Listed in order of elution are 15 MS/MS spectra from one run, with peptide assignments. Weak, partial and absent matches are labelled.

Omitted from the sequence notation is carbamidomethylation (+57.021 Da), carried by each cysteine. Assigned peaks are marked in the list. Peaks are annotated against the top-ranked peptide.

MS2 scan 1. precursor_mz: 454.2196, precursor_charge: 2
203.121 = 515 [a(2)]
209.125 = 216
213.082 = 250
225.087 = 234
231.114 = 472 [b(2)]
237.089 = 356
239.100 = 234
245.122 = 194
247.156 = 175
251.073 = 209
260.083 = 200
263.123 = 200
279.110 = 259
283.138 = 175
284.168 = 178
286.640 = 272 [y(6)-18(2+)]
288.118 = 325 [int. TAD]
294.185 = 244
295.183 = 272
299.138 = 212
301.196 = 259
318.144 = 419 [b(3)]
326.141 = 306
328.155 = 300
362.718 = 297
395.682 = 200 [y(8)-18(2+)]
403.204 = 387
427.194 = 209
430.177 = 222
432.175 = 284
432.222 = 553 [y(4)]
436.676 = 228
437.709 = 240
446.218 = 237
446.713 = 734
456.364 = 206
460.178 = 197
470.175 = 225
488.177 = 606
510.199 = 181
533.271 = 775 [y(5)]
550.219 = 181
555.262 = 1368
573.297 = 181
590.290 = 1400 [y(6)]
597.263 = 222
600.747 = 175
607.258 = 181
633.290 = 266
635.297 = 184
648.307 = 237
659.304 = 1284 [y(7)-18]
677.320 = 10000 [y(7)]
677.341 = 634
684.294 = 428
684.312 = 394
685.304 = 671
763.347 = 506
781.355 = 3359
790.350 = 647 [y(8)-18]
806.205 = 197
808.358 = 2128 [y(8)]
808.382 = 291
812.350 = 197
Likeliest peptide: VMSGTADAR
P(correct): 0.99
Alternatives: none
Mods: none
Elemental formula: C35H62N12O14S
Error: +1.9 ppm
Residues the ladder does not order: A6-R9

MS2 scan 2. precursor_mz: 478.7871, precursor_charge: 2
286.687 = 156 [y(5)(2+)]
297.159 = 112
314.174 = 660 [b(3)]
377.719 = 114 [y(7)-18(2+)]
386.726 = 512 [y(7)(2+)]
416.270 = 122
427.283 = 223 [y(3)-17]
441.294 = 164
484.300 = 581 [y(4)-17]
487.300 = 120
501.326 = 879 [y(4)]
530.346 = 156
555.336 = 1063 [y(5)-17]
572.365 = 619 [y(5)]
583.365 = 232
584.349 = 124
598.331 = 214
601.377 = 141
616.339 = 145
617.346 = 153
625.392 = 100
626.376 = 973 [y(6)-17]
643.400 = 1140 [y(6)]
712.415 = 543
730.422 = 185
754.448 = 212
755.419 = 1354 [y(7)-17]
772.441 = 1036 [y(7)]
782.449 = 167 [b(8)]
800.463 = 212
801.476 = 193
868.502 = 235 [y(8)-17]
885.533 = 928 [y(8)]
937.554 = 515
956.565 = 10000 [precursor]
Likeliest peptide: ALEAAGLRR
P(correct): 0.99
Alternatives: none
Mods: none
Elemental formula: C40H73N15O12
Error: +3.5 ppm
Residues the ladder does not order: G6-R8

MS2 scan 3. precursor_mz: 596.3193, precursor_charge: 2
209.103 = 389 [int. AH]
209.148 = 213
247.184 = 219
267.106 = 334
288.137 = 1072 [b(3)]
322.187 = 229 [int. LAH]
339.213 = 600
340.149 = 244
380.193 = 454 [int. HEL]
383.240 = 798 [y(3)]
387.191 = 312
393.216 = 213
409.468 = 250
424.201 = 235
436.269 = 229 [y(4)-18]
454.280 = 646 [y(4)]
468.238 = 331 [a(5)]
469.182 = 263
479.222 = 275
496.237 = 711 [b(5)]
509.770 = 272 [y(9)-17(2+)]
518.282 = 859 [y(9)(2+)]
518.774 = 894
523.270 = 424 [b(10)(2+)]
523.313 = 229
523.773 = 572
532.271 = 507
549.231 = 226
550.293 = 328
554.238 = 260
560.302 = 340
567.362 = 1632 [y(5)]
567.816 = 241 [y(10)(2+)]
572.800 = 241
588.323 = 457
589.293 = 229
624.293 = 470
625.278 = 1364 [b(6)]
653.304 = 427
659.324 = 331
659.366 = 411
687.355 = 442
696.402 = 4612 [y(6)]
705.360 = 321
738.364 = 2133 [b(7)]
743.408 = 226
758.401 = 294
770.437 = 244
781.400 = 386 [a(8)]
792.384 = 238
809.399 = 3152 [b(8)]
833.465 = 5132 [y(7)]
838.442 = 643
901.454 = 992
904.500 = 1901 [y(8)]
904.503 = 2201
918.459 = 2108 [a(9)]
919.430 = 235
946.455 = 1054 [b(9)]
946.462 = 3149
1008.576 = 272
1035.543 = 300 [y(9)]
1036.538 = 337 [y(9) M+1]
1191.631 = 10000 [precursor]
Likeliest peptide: GVMAHELAHVK
P(correct): 0.99
Alternatives: none
Mods: none
Elemental formula: C52H86N16O14S
Error: +0.9 ppm
Residues the ladder does not order: none

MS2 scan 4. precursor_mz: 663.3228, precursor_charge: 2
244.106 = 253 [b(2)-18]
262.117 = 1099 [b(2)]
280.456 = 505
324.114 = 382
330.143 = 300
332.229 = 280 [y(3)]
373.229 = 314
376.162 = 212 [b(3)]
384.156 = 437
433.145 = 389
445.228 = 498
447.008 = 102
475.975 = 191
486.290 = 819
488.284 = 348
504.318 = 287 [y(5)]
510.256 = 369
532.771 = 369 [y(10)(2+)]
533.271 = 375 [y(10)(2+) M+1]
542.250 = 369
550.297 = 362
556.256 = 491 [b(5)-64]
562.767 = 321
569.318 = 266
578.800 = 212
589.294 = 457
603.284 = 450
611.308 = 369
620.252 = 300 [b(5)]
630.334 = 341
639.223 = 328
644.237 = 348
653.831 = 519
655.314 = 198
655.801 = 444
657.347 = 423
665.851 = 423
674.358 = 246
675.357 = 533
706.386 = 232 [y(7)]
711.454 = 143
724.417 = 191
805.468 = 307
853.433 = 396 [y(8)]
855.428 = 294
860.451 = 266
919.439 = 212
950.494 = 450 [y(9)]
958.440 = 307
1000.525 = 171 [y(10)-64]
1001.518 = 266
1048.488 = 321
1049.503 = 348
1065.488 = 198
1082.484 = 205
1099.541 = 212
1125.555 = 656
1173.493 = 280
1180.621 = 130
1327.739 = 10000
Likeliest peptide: NFNPM[Oxidation]MATAGKK
P(correct): 0.90
Alternatives: none
Mods: oxidation on M5
Elemental formula: C56H92N16O17S2
Error: +3.2 ppm
Residues the ladder does not order: N1-F2, M6-A7, T8-A9, G10-K12

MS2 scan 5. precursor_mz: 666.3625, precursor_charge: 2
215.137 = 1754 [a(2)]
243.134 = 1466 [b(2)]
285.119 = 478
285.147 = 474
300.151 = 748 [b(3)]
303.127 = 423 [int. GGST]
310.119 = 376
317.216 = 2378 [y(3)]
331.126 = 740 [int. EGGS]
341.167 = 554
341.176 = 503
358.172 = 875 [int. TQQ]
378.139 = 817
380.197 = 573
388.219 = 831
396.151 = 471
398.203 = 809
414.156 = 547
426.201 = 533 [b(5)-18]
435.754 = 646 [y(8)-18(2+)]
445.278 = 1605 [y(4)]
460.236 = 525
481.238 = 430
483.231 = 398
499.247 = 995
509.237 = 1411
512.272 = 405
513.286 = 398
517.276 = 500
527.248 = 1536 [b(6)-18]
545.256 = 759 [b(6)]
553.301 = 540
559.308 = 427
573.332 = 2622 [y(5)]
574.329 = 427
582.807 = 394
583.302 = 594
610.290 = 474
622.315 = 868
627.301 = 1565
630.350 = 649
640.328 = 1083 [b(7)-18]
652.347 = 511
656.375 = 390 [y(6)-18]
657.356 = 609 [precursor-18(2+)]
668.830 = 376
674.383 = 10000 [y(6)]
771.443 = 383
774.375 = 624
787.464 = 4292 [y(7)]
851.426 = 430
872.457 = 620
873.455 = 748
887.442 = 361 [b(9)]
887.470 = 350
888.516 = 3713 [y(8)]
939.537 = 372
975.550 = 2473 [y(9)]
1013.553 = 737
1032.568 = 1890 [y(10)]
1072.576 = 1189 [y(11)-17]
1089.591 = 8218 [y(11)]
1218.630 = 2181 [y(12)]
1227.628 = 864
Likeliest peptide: LEGGSTITQQVAK
P(correct): 0.99
Alternatives: none
Mods: none
Elemental formula: C56H98N16O21
Error: +0.9 ppm
Residues the ladder does not order: V11-K13

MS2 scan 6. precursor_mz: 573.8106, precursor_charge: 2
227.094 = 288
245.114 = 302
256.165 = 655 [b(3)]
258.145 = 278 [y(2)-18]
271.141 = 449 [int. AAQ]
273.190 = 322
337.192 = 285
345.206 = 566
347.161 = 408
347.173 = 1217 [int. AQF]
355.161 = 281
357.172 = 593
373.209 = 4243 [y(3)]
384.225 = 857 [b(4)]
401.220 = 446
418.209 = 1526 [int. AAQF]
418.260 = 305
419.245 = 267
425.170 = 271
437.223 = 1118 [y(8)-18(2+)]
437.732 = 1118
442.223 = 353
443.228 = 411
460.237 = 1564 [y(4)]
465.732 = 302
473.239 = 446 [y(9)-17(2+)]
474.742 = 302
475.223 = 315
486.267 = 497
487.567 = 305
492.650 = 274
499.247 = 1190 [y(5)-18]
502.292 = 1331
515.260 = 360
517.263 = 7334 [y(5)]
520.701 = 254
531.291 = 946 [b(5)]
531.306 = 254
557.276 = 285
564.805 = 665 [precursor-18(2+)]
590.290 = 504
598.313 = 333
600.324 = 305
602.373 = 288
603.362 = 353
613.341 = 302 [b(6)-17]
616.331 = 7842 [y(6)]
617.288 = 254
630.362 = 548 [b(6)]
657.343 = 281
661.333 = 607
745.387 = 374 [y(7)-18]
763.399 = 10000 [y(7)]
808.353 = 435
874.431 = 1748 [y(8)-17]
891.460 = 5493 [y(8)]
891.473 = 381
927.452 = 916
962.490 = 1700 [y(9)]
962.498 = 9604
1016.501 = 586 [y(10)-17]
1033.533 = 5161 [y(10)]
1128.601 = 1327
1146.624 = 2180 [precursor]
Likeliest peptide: IAAQFVGSPEK
P(correct): 0.99
Alternatives: none
Mods: none
Elemental formula: C52H83N13O16
Error: -1.2 ppm
Residues the ladder does not order: P9-K11

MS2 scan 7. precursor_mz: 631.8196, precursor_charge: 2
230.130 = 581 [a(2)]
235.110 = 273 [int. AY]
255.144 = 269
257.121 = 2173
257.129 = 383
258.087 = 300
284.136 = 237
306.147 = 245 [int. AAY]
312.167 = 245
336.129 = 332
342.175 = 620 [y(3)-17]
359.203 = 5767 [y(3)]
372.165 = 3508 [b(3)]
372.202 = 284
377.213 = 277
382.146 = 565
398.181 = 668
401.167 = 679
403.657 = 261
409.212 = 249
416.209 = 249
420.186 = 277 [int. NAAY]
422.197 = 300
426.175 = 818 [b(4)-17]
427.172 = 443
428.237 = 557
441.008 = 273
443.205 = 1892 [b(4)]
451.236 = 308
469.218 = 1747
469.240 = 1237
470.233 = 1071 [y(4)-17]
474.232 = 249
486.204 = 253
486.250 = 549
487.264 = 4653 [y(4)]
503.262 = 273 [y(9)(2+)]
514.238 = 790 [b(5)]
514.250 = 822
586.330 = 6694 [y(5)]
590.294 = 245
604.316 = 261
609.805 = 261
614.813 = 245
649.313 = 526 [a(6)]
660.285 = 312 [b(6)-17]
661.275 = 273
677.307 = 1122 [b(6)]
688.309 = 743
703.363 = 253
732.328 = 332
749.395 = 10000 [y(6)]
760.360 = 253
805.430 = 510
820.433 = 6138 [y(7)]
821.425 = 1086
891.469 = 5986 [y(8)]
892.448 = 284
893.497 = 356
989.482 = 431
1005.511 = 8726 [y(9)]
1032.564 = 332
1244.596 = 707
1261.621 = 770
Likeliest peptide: AWNAAYVQPSR
P(correct): 0.99
Alternatives: none
Mods: none
Elemental formula: C57H83N17O16
Error: +3.4 ppm
Residues the ladder does not order: A1-W2, P9-R11

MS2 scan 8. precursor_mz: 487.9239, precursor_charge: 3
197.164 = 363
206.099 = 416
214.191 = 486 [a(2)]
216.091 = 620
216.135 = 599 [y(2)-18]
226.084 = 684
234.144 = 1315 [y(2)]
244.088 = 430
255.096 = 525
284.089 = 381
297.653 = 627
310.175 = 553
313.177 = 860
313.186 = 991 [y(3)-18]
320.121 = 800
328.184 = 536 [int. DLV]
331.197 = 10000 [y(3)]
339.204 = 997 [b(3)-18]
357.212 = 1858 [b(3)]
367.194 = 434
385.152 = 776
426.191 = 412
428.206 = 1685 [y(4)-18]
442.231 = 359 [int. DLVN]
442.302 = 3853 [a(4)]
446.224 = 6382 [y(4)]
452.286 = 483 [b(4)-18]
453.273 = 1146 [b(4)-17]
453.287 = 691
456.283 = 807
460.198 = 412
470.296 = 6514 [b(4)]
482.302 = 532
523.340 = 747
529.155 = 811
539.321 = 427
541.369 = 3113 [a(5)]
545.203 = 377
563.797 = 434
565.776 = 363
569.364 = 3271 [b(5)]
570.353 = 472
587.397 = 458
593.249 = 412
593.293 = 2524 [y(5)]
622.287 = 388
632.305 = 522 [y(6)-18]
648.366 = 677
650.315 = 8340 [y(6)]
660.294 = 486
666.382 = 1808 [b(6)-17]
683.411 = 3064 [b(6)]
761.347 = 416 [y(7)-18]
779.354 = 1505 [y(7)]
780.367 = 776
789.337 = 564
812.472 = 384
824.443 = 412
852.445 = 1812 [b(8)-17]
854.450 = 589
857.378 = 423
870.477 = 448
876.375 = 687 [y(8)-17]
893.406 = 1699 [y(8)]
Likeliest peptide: KIDLVNEGFDPSK
P(correct): 0.99
Alternatives: none
Mods: none
Elemental formula: C65H104N16O22
Error: -0.8 ppm
Residues the ladder does not order: K1-D3, S12-K13

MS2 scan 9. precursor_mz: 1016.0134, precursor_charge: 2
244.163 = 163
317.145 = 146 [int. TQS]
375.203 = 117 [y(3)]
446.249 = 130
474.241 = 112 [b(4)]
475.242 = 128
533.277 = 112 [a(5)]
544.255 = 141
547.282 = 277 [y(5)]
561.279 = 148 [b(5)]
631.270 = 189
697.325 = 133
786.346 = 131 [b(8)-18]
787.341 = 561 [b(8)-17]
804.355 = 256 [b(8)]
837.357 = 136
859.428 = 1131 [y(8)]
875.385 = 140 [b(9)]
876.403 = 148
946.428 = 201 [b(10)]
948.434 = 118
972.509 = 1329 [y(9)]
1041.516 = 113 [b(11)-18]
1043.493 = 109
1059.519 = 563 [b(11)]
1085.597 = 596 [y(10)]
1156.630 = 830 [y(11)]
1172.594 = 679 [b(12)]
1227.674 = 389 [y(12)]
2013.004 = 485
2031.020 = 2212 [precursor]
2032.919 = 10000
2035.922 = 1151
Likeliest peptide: MLTQSDGAAAILPSQTAAER
P(correct): 0.90
Alternatives: none
Mods: none
Elemental formula: C84H143N25O31S
Error: +1.0 ppm
Residues the ladder does not order: M1-Q4, D6-A8, P13-Q15, T16-A17, A18-R20

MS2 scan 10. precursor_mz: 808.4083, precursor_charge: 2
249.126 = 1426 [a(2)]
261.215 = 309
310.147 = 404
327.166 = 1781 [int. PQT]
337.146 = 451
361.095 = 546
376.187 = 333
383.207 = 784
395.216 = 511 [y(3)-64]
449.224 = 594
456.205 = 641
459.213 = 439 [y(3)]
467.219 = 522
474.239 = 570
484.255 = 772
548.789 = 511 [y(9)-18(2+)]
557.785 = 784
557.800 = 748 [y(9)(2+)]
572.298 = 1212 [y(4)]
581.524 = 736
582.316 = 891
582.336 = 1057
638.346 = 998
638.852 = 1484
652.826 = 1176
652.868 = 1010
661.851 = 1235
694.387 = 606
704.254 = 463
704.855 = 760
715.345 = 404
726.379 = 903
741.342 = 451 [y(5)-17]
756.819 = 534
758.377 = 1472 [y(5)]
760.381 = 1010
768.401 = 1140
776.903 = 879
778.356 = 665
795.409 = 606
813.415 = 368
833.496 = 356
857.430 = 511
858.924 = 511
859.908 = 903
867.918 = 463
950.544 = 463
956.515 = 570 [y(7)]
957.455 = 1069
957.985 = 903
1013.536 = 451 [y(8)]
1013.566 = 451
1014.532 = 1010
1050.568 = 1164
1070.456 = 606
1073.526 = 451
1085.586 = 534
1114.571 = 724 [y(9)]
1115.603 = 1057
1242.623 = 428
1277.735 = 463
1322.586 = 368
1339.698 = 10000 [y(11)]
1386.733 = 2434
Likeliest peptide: FEPQTGVVWLHM[Oxidation]R
P(correct): 0.99
Alternatives: none
Mods: oxidation on M12
Elemental formula: C74H110N20O19S
Error: +2.7 ppm
Residues the ladder does not order: F1-E2, P3-Q4, H11-R13

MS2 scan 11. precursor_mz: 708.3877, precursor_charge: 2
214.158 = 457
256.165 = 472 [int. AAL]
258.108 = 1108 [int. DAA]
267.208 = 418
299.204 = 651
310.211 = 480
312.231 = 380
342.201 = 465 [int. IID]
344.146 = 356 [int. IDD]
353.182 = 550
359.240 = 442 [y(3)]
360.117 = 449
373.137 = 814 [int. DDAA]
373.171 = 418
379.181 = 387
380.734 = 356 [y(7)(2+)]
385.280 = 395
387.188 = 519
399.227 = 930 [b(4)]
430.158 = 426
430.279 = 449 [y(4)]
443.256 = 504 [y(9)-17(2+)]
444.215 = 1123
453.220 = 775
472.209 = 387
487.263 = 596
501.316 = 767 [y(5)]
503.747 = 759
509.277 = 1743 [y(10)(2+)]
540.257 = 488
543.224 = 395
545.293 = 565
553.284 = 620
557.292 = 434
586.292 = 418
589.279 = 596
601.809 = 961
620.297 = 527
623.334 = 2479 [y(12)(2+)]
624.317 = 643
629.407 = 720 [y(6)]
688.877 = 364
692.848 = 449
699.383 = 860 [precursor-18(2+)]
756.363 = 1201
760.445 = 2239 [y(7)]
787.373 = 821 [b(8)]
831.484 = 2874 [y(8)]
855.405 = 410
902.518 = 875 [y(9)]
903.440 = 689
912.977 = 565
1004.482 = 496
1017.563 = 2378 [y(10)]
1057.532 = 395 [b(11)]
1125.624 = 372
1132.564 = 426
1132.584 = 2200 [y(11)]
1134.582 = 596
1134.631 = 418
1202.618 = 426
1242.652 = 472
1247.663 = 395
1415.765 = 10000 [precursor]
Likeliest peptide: GIIDDAAMKAALAR
P(correct): 0.99
Alternatives: none
Mods: none
Elemental formula: C60H106N18O19S
Error: +0.4 ppm
Residues the ladder does not order: G1-I2, L12-R14
Likely also present: LVVVTFHSLEDR, 2+, precursor 707.89. Ions: b(3) at 312.231; y(6) at 756.363; y(8) at 1004.482; b(10) at 1125.624; y(10) at 1202.618

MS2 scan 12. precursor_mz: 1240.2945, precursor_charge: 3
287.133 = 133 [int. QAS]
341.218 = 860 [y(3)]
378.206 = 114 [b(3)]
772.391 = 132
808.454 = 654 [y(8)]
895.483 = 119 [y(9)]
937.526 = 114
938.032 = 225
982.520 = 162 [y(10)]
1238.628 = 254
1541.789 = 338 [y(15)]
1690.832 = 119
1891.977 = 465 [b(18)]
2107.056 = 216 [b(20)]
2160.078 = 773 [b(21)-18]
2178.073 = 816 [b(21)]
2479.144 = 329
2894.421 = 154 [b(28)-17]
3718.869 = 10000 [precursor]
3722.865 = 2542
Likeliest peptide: TLYSDQKPAQLFQASAAAQSAPTVDFSSPPTATPPK
P(correct): 0.60
Alternatives: none

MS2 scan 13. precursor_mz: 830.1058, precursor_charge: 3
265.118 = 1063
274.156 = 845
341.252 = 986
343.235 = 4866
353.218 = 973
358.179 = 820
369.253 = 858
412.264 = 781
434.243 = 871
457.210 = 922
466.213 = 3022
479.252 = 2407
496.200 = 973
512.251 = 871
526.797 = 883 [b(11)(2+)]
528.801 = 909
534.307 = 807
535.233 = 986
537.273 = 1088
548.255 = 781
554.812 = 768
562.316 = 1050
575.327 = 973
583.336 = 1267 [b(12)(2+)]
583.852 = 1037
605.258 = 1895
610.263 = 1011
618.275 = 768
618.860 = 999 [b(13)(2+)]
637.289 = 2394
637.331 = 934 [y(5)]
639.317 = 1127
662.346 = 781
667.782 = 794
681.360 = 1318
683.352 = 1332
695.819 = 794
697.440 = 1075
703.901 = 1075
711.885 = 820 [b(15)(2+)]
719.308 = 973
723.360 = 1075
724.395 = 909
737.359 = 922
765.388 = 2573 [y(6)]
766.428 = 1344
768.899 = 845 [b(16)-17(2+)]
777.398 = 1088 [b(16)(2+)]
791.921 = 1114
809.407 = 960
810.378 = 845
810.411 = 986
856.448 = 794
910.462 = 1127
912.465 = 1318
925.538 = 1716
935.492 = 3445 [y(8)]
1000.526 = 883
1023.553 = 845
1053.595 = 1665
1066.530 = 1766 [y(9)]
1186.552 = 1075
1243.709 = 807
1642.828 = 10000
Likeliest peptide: VKVIAGGANNQLADAMIGQTVFDR
P(correct): 0.90
Alternatives: none
Mods: none
Elemental formula: C107H178N32O34S
Error: +2.1 ppm
Residues the ladder does not order: V1-Q11, D14-A15, I17-G18, T20-R24

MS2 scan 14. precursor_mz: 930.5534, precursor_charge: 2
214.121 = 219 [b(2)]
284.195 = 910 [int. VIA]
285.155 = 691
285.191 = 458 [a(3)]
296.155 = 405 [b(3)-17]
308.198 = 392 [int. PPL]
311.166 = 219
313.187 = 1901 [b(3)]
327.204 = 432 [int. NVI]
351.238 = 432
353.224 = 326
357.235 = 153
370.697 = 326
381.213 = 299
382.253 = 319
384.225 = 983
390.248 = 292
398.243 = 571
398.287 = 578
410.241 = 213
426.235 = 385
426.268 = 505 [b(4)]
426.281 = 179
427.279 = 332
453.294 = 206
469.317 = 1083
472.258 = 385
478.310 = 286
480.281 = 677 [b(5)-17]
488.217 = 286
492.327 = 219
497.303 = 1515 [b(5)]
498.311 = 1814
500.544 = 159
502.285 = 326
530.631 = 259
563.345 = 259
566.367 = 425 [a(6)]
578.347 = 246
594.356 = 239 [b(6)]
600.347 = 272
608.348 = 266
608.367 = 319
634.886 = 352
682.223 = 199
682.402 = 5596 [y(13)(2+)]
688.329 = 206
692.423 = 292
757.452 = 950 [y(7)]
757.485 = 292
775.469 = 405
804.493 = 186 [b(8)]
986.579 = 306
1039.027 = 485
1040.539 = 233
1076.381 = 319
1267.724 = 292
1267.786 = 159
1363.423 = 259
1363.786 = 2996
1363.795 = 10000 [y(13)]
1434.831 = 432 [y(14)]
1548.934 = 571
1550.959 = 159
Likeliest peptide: VNVIAPPLALDGPTLTIR
P(correct): 0.90
Alternatives: none
Mods: none
Elemental formula: C85H146N22O24
Error: +2.3 ppm
Residues the ladder does not order: V1-N2, P7-L8, A9-D11, G12-R18

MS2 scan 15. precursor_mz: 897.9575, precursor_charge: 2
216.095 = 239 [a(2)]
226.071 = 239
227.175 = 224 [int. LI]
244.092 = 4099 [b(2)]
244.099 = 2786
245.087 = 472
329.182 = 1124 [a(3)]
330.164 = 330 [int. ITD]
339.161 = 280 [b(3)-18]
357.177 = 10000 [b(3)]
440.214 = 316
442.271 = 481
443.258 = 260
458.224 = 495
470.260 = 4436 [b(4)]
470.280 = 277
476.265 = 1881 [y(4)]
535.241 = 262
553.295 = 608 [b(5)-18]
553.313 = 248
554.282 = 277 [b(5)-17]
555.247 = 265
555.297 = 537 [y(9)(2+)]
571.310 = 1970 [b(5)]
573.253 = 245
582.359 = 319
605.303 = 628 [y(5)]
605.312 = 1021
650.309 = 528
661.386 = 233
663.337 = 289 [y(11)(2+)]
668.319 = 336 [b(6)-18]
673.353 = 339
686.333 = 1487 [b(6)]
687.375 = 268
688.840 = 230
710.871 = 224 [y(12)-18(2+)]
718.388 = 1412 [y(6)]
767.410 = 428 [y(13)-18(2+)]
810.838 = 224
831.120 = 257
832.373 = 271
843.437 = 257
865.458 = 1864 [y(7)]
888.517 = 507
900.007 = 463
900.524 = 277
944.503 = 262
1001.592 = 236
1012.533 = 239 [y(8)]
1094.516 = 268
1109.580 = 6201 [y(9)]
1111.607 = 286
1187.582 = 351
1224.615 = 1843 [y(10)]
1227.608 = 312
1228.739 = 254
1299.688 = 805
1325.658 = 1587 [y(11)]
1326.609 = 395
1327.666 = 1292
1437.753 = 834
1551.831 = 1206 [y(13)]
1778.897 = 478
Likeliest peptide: DQLITDPFFLEMIGR
P(correct): 0.99
Alternatives: none
Mods: none
Elemental formula: C82H127N19O24S
Error: -1.0 ppm
Residues the ladder does not order: D1-Q2, M12-R15

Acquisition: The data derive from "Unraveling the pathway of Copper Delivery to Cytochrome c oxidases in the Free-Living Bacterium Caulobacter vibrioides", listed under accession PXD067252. The sample was sourced from Caulobacter vibrioides NA1000. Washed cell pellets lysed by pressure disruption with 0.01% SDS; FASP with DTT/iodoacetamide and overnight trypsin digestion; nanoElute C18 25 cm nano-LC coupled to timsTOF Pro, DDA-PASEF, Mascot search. Sample details: strain: NA1000; material: whole cells. Proteins were proteolysed with trypsin. Instrument | timsTOF Pro.